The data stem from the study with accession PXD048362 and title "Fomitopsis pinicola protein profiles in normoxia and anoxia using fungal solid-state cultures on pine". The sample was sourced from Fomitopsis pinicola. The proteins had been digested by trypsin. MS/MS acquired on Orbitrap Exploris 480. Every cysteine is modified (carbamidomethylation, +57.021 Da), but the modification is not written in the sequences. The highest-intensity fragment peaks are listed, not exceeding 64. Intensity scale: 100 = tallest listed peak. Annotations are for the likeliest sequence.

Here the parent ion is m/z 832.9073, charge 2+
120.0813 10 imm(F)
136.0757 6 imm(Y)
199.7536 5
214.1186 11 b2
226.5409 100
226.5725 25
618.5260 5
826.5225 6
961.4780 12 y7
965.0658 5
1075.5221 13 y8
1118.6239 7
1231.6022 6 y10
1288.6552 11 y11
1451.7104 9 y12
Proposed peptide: VNYGGVNFIDTYFR 90%
Molecular formula: C78H109N19O22
Monoisotopic mass: 1663.7995 Da
Precursor mass error: +0.4 ppm
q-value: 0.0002
Order not shown by the fragments: V1-N2, G5-V6, F8-R14